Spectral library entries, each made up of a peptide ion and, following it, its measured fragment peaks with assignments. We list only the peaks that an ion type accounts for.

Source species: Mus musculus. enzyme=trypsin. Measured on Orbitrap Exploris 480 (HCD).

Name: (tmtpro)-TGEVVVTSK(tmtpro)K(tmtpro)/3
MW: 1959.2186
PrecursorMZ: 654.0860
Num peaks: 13
305.216 49 tag ion
406.264 37 b1
451.323 69 y1
536.359 17 y4^2
592.330 78 b3
691.400 100 b4
790.469 84 b5
889.538 44 b6
970.660 23 y3
990.588 19 b7
1071.710 50 y4
1170.778 28 y5
1171.783 31 y5 iso1
How sure: 0.99

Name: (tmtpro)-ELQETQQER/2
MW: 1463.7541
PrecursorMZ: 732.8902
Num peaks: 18
158.093 26 y1-17
175.120 100 y1
305.217 15 tag ion
406.265 21 a1
432.223 14 y3
434.260 68 b1
547.345 43 b2
560.283 14 y4
661.330 82 y5
675.404 44 b3
724.379 21 precursor-17^2
790.374 23 y6
804.448 60 b4
905.497 28 b5
918.434 28 y7
1015.548 12 b6-18
1031.519 93 y8
1033.560 18 b6
How sure: 0.99

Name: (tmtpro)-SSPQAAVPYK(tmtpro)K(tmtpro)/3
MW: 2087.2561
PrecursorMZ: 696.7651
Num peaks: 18
226.120 20 int(PQ)
305.216 20 tag ion
368.195 13 int(PQAA)
392.249 22 b1
451.322 36 y1
479.282 61 b2
572.377 67 y4^2
576.336 10 b3
704.394 25 b4
747.437 9 a5
775.433 37 b5
819.484 10 b10^2
846.470 74 b6
883.634 10 y2
917.545 10 a7
945.539 57 b7
1143.747 100 y4
1242.815 9 y5
How sure: 0.99

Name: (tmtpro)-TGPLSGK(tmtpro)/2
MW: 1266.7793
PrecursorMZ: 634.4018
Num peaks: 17
305.216 40 tag ion
378.270 19 a1
406.264 85 b1
451.323 29 y1
463.287 49 b2
508.345 67 y2
560.340 8 b3
595.378 94 y3
625.396 15 precursor-18^2
645.429 35 a4
673.425 56 b4
708.460 13 y4
742.446 9 b5-18
760.458 36 b5
805.516 48 y5
817.480 19 b6
862.538 100 y6
How sure: 0.99

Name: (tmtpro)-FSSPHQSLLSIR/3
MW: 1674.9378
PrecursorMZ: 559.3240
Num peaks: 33
120.081 8 immonium F
158.093 10 y1-17
173.130 11 int(SL-28)
175.120 35 y1
201.125 8 int(SL)
207.125 9 int(PH-28)
235.121 14 int(PH)
266.126 6 int(HQ)
271.178 8 y2-17
305.216 7 tag ion
358.211 7 y3-17
375.237 12 y3
430.736 16 b5^2
452.285 18 b1
477.283 10 y8^2
488.322 17 y4
494.766 14 b6^2
521.307 15 b2-18
529.276 9 b7-18^2
538.281 13 b7^2
539.318 27 b2
585.819 6 b8-18^2
598.356 15 a3
601.407 18 y5
608.340 57 b3-18
626.351 100 b3
688.439 66 y6
798.488 9 y7-18
799.472 18 y7-17
816.498 76 y7
953.559 24 y8
1050.613 21 y9
1224.674 6 y11
How sure: 0.99